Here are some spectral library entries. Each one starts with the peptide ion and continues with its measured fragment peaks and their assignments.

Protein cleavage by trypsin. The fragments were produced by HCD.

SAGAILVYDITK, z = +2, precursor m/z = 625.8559
131.0819 145 a2
136.0761 246 imm(Y)
136.9636 81
147.1130 84 y1
159.0770 113 b2
173.0928 110
173.1285 106
176.1226 71
179.9546 70
201.1231 80
216.0985 190 b3
233.1651 999
233.1919 109
248.1602 82 y2
261.1599 438
262.1550 81
287.1371 152 b4
335.1942 129
424.3686 74
633.2985 225
639.3380 105 y5
642.3026 71
735.4251 270
738.4061 105 y6
834.4922 134
842.8739 110
851.4916 191 y7
921.5286 251
964.5710 94 y8
992.5610 605
1026.3628 77
Certainty: 0.99

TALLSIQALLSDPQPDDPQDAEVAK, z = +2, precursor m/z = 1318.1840
218.1488 95 y2
233.2559 80
246.1115 69
286.1786 141 b3
355.1985 150
357.2136 116
373.2180 93
381.8343 76
468.2835 204 b5-H2O
486.2980 84 b5
517.3029 147 y5
581.3635 179 b6-H2O
588.3117 131
599.3715 114 b6
632.3319 87 y6
640.2965 85 PQDAEV internal
667.3837 220
668.2487 87
738.6531 92
780.4664 220 b8-H2O
798.4763 284 b8
857.4385 999 y8
893.5619 165 b9-H2O
911.5547 122 b9
972.4650 160 y9
1006.6285 102 b10-H2O
1184.5464 520 y11
1200.6176 262
1299.6866 226
1392.6573 117
1409.6631 924 y13
1412.7651 133
1524.6892 153 y14
1540.8463 169
1611.7244 315 y15
1724.7878 159 y16
1838.8842 125
1908.8933 114 y18
Certainty: 0.99

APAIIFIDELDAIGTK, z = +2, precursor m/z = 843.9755
161.4817 136
165.3704 154
169.0976 563 b2
178.0142 149
199.1800 258 II-CO internal
204.5670 147
212.1056 175
227.1738 171 II internal
240.1357 999 b3
269.2007 148
282.1824 475 PAI internal
287.1397 200
305.1837 259 y3
325.2247 658 a4
353.2191 706 b4
395.2631 166 PAII internal
418.2682 173 y4
457.2229 197
489.3040 223 y5
669.2838 197
681.0843 165
717.4067 168 y7
733.3421 176
805.4150 158
825.3570 256
923.4297 183
961.4862 243 y9
1055.4689 175
1074.5623 414 y10
1148.5897 199
1221.6392 864 y11
1334.7314 758 y12
Certainty: 0.99

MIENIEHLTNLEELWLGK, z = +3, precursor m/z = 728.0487
159.0921 231 imm(W)
172.1157 285
186.1242 36 y2-H2O
200.1384 31 NI-CO internal
204.1349 225 y2
215.1397 27 LT internal
217.1375 999 a2
228.1352 38 NI internal
234.1251 36
243.1346 41 IE internal
244.0938 53 EN internal
245.1327 138 b2
267.1104 28 EH internal
272.1769 25
310.1773 23
317.2185 156 y3
357.1781 42 IEN internal
372.1771 31 LEE internal
374.1750 30 b3
380.1927 24 IEH internal
503.2976 129 y4
616.3828 51 y5
623.2787 53
708.3796 40
718.3712 41
719.3565 23 b12 2+
736.3618 58
745.4325 71 y6
782.4201 23 y13-H2O 2+
782.9100 24 y13-NH3 2+
791.4198 39 y13 2+
837.4155 43
874.4690 89 y7
896.4421 29
904.9851 32 y15 2+
905.4830 53 y15 2+ isotope
933.4534 31 b15 2+
951.4777 31
952.4739 45
960.4973 56 y16-H2O 2+
961.0076 74 y16-H2O 2+ isotope
969.5084 92 y16 2+
970.0060 132 y16 2+ isotope
987.5569 29 y8
1026.0452 33 y17 2+
1026.5452 55 y17 2+ isotope
1064.5385 53
1101.5964 50 y9
1102.5859 22
1177.5858 36
1193.5970 36
1194.5746 23
1195.5809 36 b10
1202.6501 97 y10
1306.6600 24
1315.7190 51 y11
1316.7278 53 y11 isotope
1322.6129 41
1323.6500 32
1417.7051 34
1435.6986 72
1452.7961 50 y12
1453.7753 40
1734.8723 30
Certainty: 0.99

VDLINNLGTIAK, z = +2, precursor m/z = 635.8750
136.0756 291
147.1129 258 y1
169.0967 66
175.1189 94
181.1086 64
187.1081 129 a2
199.1806 277
200.1405 100 y2-H2O
201.1236 121 y2-NH3
209.1039 374
215.1028 430 b2
218.1502 148 y2
221.1035 72
227.1758 96
228.1334 116
249.0988 152
249.1594 156
267.1093 447
277.1581 73
278.1529 125
298.2131 97
304.1768 112
320.1347 232
322.1877 207
328.1872 383 b3
331.2352 83 y3
338.1465 944
350.1843 79
391.1986 82
405.2246 82
409.1844 338
423.2346 116
432.2813 65 y4
433.2188 245
435.2730 146
451.2305 552
477.2491 77
489.3055 307 y5
494.2737 177
506.3077 176
522.2680 999
536.3241 156
546.3051 70
564.3157 536
590.3323 145
602.3866 135 y6
607.3580 504
617.3403 156
618.3303 88
653.2904 140
716.4271 178 y7
753.3907 65
753.8840 67
766.3742 181
813.4390 113
830.4739 839 y8
831.9321 75
943.5584 389 y9
944.5760 152
954.5310 63
993.5006 160
1056.6438 98 y10
1159.6255 77
1171.6594 115 y11
Certainty: 0.99